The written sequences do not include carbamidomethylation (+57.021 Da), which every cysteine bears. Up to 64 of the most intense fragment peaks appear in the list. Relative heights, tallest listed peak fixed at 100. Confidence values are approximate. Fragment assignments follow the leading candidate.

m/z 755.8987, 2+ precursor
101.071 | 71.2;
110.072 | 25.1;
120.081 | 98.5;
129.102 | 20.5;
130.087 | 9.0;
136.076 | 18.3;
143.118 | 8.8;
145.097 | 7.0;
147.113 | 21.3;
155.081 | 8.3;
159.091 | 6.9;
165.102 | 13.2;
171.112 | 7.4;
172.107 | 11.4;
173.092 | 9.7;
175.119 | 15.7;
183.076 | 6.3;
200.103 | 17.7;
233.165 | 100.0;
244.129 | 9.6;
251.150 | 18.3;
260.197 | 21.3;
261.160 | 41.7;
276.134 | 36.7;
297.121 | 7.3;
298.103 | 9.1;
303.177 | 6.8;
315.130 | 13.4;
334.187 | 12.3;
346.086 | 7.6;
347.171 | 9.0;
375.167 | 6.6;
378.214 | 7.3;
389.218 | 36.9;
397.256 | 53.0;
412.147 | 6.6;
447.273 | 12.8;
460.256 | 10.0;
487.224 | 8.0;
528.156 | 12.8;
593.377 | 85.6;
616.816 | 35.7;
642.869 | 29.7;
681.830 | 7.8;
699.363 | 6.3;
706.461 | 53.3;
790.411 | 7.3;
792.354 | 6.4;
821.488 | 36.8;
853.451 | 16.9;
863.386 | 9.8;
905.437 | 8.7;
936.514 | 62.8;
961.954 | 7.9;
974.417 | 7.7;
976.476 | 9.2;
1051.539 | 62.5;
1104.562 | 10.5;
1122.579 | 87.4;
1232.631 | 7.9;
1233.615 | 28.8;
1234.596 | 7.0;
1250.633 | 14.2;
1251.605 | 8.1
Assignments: y1 +K at 147.113, y2 +L at 260.197, y3 +H at 397.256, y5 +PV at 593.377, y6 +L at 706.461, y7 +D at 821.488, y8 +N[Deamidated] at 936.514, y9 +D at 1051.539, y10 +A at 1122.579, y11 +Q at 1250.633, y12++ +F at 699.363, b2 +LF at 261.160, b3 +Q at 389.218, b4 +A at 460.256, b11 at 1251.605, y1-H2O at 129.102, y1-NH3 at 130.087, y10-H2O at 1104.562, y11-H2O at 1232.631, y11-NH3 at 1233.615, y11-H2O++ at 616.816, a2 at 233.165, int QA-CO at 172.107, int QA at 200.103, int HL at 251.150, int FQ at 276.134, int QAD at 315.130, int PVH at 334.187, int DN[Deamidated]D at 346.086, int FQA at 347.171, int LPVH at 447.273, Q immonium at 101.071, H immonium at 110.072, F immonium at 120.081
Peptide call: LFQADN[Deamidated]DLPVHLK (prob. 99%)
Modifications: deamidation on N6; Chemical formula: C69H107N17O21; Theoretical neutral mass: 1509.7827 Da; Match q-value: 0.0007; Protein match: Cytochrome c oxidase subunit 7A1, mitochondrial (Cox7a1, P56392); Species: Mus musculus; Neutral mass: 1509.783 Da

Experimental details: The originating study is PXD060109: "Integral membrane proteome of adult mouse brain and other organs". The sample material stems from Mus musculus. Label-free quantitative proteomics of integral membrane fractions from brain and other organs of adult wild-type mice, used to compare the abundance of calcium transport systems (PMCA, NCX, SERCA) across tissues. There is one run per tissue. Experimental condition: genotype: wild type; material: heart; extract: integral membrane fraction (carbonate-extracted); time: adult. Digestion: trypsin.